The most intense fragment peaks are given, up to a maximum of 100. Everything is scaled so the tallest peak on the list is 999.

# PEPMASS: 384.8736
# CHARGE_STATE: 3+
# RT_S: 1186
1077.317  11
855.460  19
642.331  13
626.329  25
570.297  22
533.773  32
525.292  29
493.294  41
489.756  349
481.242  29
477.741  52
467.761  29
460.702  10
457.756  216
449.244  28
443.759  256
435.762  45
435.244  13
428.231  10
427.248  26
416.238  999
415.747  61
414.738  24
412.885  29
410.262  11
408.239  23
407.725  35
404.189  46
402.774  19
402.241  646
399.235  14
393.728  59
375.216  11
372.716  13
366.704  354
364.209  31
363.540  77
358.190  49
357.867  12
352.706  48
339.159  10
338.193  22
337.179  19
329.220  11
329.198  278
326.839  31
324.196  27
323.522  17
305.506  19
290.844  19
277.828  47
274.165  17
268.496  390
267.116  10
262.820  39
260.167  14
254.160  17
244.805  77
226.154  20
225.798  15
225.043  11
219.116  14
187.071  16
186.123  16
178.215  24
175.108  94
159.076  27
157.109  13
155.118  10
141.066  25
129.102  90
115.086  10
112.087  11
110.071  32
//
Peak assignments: [(175.108, "y2"), (254.160, "b2"), (410.262, "b3"), (274.165, "b4(2+)"), (338.193, "b5(2+)"), (366.704, "b6(2+)"), (416.238, "b7(2+)"), (489.756, "b8(2+)"), (358.190, "b6-NH3(2+)"), (407.725, "b7-NH3(2+)"), (481.242, "b8-NH3(2+)"), (363.540, "p-CH4SO(3+)"), (110.071, "immonium H"), (112.087, "immonium R-NH3")]
Ranked matches:
  RPRHQGVM[Oxidation]VG (confident)
Calculated mass: 1151.5982 Da | Bonds covered: 7 of 9 | Order taken from the database: R1-P2, V9-G10

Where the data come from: In terms of species, the sample is from Homo sapiens. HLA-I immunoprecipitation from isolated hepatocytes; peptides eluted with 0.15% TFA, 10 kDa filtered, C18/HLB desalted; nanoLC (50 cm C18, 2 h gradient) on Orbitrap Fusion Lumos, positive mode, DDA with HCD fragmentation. The sample: extract: HLA-I bound peptides (immunoprecipitation). Take into account that no protease digestion was applied to these peptides. Mass spectrometer Orbitrap Fusion Lumos, fragmentation HCD.